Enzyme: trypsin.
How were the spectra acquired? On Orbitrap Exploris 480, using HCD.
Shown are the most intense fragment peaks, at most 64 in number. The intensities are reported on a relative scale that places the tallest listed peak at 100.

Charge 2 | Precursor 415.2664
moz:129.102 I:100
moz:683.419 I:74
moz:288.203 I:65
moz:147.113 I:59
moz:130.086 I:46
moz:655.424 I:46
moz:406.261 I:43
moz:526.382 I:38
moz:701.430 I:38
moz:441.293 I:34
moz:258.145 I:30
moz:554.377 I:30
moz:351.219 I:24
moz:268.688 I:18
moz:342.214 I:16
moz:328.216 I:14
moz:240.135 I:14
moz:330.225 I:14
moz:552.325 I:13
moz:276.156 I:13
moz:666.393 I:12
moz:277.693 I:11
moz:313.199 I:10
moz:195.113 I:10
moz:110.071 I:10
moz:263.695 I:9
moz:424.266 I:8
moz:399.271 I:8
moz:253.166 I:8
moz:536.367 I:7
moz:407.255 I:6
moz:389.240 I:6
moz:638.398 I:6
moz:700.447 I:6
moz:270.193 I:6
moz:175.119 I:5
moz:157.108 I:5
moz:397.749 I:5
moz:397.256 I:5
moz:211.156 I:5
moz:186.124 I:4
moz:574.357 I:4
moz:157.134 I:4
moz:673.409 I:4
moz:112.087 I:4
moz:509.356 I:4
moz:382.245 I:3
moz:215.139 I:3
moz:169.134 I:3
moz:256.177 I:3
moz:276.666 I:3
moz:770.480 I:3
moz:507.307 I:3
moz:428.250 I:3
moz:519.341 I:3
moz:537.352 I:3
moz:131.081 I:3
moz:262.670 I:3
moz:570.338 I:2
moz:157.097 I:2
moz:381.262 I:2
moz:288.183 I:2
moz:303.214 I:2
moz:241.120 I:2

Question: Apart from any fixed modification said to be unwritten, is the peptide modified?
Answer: No modification to report.

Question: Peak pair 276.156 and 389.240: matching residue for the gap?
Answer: gap=113.084; residue=leucine or isoleucine (L/I); residue mass=113.084

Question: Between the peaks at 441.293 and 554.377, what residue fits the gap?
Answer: The residue matching the gap of 113.084 is leucine or isoleucine (L/I), residue mass 113.084.

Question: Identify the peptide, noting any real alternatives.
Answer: RVGKLEK
Certainty: near certain, 98%

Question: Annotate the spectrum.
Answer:
129.102: y1-H2O
683.419: b6
147.113: y1
130.086: y1-NH3
655.424: a6
406.261: precursor-H2O²⁺
526.382: a5
441.293: b4
258.145: y2-H2O
554.377: b5
268.688: b5-H2O²⁺
342.214: b6²⁺
276.156: y2
666.393: b6-NH3
277.693: b5²⁺
313.199: b3
424.266: b4-NH3
536.367: b5-H2O
389.240: y3
186.124: GK internal
574.357: y5
112.087: imm R-NH3
256.177: b2
428.250: GKLE internal
537.352: b5-NH3
157.097: VG internal

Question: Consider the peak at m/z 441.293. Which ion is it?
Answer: The signal at m/z 441.293 corresponds to b4, namely the first 4 residues (RVGK), charge 1+.